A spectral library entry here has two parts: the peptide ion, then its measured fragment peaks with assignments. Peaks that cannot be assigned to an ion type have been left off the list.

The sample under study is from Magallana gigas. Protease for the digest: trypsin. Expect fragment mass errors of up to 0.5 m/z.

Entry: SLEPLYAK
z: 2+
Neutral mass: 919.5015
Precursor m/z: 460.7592
ProductMz|I(rel)|Ion
720.44|100.0|y6
591.38|71.4|y5
201.12|33.6|b2
173.13|32.7|a2
330.27|21.9|b3
721.45|21.0|y6 isotope
592.37|13.0|y5 isotope
451.90|11.1|precursor-H2O++
360.82|4.0|y6++
351.70|3.1|y6-H2O++
218.18|2.9|y2
702.40|2.5|y6-H2O
381.32|2.1|y3
Conf.: 99%

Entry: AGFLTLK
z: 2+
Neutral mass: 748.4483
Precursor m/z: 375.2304
ProductMz|I(rel)|Ion
621.44|100.0|y5
311.36|77.9|y5++
366.05|73.0|precursor-H2O++
474.37|51.0|y4
361.37|46.5|y3
678.44|42.6|y6
276.10|26.7|b3
129.10|24.3|b2
120.14|20.6|immonium F
603.39|16.7|b6
389.35|14.9|b4
260.27|14.1|y2
622.45|13.8|y5 isotope
147.12|13.6|y1
585.34|13.0|b6-H2O
Conf.: 98%

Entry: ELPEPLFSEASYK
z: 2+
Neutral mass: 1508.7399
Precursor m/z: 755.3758
ProductMz|I(rel)|Ion
634.41|100.0|y11++
1041.46|20.9|y9
746.04|14.0|precursor-H2O++
684.31|10.8|y6
831.35|6.2|y7
1267.56|5.6|y11
521.31|4.9|y9++
661.36|4.7|b6-H2O
808.38|3.8|b7-H2O
625.42|3.4|y11-H2O++
1268.57|3.3|y11 isotope
832.43|2.7|y7 isotope
685.23|2.0|y6 isotope
809.35|2.0|b7-H2O isotope
Conf.: 99%

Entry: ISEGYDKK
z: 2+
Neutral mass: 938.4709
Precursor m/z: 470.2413
ProductMz|I(rel)|Ion
461.41|100.0|precursor-H2O++
665.26|14.3|b6
275.24|12.2|y2
413.87|12.0|y7++
739.30|11.0|y6
826.38|9.2|y7
610.26|8.3|y5
647.27|5.9|b6-H2O
666.26|3.3|b6 isotope
740.41|3.2|y6 isotope
147.09|2.9|y1
611.17|2.9|y5 isotope
Conf.: 99%

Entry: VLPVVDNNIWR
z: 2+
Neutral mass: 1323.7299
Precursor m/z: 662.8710
ProductMz|I(rel)|Ion
556.90|100.0|y9++
1112.54|5.6|y9
817.38|3.4|y6
916.46|3.0|y7
1113.53|1.4|y9 isotope
Conf.: 99%

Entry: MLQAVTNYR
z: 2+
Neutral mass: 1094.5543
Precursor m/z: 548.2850
ProductMz|I(rel)|Ion
723.45|100.0|y6
539.03|83.9|precursor-H2O++
426.40|81.8|y7++
851.46|58.1|y7
652.33|50.4|y5
373.32|41.9|b3
452.29|36.2|y3
724.42|31.3|y6 isotope
444.26|25.8|b4
553.31|24.1|y4
653.40|22.3|y5 isotope
852.51|21.1|y7 isotope
217.14|19.6|a2
338.31|19.0|y2
245.19|18.6|b2
526.27|18.6|b5-NH3
482.87|16.7|y8++
644.42|13.5|b6
374.28|10.3|b3 isotope
527.15|8.7|b5-NH3 isotope
Conf.: 99%